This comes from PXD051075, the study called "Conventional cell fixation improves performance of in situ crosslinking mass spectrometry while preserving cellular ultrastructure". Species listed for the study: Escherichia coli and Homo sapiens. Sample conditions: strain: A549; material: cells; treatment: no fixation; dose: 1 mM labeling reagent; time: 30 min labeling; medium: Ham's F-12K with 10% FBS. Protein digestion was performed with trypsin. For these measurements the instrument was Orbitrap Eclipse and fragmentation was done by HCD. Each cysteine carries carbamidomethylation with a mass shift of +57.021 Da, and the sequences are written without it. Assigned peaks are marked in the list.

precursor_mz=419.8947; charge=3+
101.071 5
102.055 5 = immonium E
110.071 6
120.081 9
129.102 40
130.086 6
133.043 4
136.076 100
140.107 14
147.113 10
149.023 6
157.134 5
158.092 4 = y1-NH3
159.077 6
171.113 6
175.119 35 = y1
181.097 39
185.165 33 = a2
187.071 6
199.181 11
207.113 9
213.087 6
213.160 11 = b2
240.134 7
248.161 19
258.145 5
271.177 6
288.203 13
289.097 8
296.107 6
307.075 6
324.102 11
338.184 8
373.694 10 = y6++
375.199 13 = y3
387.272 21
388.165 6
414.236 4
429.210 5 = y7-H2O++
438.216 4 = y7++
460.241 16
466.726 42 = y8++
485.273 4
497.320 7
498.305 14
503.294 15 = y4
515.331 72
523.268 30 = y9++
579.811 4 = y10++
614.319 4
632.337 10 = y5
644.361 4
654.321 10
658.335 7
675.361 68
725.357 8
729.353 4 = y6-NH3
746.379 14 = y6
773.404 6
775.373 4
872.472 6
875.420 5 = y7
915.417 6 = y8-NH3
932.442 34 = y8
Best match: VLIGENEKAER - fairly high, 90%
PTMs: none | Chemical formula: C53H92N16O19 | Intensity explained: 31% | Neutral mass: 1256.662 Da | Order not shown by the fragments: A9-E10